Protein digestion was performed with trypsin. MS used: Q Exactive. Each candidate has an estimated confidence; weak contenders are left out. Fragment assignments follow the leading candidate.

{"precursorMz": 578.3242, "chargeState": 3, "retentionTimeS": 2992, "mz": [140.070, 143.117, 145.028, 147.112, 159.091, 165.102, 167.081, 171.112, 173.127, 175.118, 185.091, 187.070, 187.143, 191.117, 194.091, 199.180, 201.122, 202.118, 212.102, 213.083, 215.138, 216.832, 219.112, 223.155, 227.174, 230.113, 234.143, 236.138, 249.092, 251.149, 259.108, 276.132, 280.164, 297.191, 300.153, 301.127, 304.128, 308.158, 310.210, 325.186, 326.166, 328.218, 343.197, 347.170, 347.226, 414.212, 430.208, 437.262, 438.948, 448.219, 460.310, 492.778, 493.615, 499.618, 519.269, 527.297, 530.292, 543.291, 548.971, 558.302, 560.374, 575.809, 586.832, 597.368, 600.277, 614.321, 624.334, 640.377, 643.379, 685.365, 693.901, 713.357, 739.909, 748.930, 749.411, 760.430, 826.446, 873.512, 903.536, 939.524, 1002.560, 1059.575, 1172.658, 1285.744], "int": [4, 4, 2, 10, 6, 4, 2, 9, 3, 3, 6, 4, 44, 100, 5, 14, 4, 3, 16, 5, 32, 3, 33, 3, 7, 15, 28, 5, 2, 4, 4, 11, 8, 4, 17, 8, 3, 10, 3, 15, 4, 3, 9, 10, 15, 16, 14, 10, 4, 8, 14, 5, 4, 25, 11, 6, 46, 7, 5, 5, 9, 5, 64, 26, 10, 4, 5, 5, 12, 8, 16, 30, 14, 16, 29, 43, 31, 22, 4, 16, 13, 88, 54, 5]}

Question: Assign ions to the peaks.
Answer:
y1 +K	147.112
y2 +S	234.143
y3 +I	347.226
y4 +I	460.310
y5 +H	597.368
y6 +Y	760.430
y7 +I	873.512
y7 2+	437.262
y8 +E	1002.560
y9 +G	1059.575
y9 2+	530.292
y10 +L	1172.658
y10 2+	586.832
y11 +I	1285.744
y11 2+	643.379
y12 2+ +T	693.901
b2 +AF	219.112
b3 +Q	347.170
b4 +T	448.219
y8-H2O 2+	492.778
y13-H2O 2+	748.930
y13-NH3 2+	749.411
b4-H2O	430.208
b5-H2O	543.291
b12-NH3 2+	685.365
a2	191.117
int. LG-CO	143.117
int. LG	171.112
int. IS-CO	173.127
int. GE	187.070
int. TI-CO	187.143
int. IL-CO	199.180
int. IS	201.122
int. QT-CO	202.118
int. QT-H2O	212.102
int. TI	215.138
int. HI-CO	223.155
int. IL	227.174
int. QT	230.113
int. HI	251.149
int. FQ	276.132
int. LGE	300.153
int. YH	301.127
int. QTI-H2O	325.186
int. QTI	343.197
int. IYH	414.212
int. IYHI	527.297

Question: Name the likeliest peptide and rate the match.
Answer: AFQTILGEIYHIISK (confidence 0.99)

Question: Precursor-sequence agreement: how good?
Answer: Referenced to the computed m/z of 578.3259, the error is -3.0 ppm.